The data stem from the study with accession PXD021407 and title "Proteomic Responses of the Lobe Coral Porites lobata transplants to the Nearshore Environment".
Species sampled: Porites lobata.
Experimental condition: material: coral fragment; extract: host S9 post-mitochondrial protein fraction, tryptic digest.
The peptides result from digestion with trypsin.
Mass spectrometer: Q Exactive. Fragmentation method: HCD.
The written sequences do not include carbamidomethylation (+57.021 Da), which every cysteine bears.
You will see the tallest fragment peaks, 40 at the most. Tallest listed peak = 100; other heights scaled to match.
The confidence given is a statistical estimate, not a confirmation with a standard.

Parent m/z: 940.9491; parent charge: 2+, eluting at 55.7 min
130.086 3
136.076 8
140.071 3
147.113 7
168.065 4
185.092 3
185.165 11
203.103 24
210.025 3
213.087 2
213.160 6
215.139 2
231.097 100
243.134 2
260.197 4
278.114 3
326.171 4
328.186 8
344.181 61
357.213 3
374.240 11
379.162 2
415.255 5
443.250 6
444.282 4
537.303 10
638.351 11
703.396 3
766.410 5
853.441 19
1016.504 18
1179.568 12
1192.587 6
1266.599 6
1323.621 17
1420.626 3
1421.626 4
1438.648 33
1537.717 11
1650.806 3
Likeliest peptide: TELVDGSYYSQTYNIK
Confidence: 0.99
PTMs: none
Calculated monoisotopic mass: 1879.8840 Da
Precursor mass error: -0.2 ppm
Bonds covered: 14 of 15
From protein: L-tryptophan decarboxylase PsiD-like domain-containing protein (PLOB_00030308, A0ABN8NVJ7)
Residues: 327-342
Peaks accounted for:
m/z 147.113: y1
m/z 260.197: y2
m/z 374.240: y3
m/z 537.303: y4
m/z 638.351: y5
m/z 766.410: y6
m/z 853.441: y7
m/z 1016.504: y8
m/z 1179.568: y9
m/z 1266.599: y10
m/z 1323.621: y11
m/z 1438.648: y12
m/z 1537.717: y13
m/z 1650.806: y14
m/z 231.097: b2
m/z 344.181: b3
m/z 443.250: b4
m/z 130.086: y1-NH3
m/z 357.213: y3-NH3
m/z 1420.626: y12-H2O
m/z 1421.626: y12-NH3
m/z 213.087: b2-H2O
m/z 326.171: b3-H2O
m/z 203.103: a2
m/z 415.255: a4
m/z 185.165: int LV-CO
m/z 213.160: int LV
m/z 215.139: int EL-CO
m/z 243.134: int EL
m/z 278.114: int YN
m/z 328.186: int LVD
m/z 379.162: int YSQ
m/z 136.076: imm Y